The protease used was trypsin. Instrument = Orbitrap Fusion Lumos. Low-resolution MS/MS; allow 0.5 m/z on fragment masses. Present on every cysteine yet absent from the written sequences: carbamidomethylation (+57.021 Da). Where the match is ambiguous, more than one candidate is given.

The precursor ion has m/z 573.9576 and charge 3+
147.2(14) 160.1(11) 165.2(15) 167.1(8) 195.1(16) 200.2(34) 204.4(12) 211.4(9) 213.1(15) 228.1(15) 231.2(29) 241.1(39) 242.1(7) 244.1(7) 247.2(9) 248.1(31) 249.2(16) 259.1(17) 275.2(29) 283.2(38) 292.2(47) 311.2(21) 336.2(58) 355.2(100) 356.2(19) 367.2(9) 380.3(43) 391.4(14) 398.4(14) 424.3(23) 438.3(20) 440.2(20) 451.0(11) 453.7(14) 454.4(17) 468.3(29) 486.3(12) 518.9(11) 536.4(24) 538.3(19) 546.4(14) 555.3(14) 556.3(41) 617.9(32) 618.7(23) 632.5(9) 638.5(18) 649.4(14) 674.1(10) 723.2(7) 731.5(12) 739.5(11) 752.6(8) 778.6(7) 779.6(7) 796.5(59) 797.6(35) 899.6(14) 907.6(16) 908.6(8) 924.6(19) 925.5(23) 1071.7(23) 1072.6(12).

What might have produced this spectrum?
1. WVSLTPEEFDQLQK - 0.98

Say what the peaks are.
147.2 [y1] | 275.2 [y2] | 907.6 [y7] | 454.4 [y7++] | 518.9 [y8++] | 617.9 [y10++] | 486.3 [b4] | 723.2 [b12++] | 355.2 [b3-H2O] | 468.3 [b4-H2O] | 398.4 [b7-H2O++] | 536.4 [b9-H2O++] | 356.2 [b3-H2O isotope] | 908.6 [y7 isotope]